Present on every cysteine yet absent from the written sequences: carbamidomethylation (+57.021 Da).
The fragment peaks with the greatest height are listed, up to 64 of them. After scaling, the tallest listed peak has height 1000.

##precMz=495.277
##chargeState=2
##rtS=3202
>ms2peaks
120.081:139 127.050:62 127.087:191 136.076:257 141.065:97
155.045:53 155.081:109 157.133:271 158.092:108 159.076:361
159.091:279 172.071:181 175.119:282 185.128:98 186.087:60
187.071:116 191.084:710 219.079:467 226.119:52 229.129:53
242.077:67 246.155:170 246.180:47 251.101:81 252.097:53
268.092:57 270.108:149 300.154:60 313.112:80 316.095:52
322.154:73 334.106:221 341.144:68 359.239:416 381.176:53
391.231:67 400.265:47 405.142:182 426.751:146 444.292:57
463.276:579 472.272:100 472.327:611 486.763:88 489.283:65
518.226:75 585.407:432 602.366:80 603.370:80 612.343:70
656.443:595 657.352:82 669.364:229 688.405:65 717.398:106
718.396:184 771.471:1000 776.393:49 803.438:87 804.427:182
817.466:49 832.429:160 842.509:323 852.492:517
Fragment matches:
mz,ion
175.119,y1
246.155,y2
359.239,y3
472.327,y4
585.407,y5
656.443,y6
771.471,y7
842.509,y8
219.079,b2
334.106,b3
405.142,b4
518.226,b5
158.092,y1-17
229.129,y2-17
155.081,b2-64
270.108,b3-64
316.095,b3-18
341.144,b4-64
191.084,a2
463.276,prec-64(2+)
486.763,prec-17(2+)
157.133,internal AL-28
159.076,internal AD-28
185.128,internal AL
187.071,internal AD
300.154,internal DAL
Candidate: M(ox)ADALIIAR
Conf.: near certain
Chemical formula: C42H76N12O13S
Neutral mass: 988.539 Da

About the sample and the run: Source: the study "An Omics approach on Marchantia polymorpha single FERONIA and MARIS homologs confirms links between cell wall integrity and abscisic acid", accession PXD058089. The sample was taken from Marchantia polymorpha. The sample: run type: fraction series; material: thallus with rhizoids; pooled conditions: Tak-1, Tak-2, Mpfer-1, Mpmri-1; extract: strong cation exchange fractionation; fraction: SCX fraction 5. The peptides result from digestion with trypsin. Run on Q Exactive Plus, fragmented with HCD.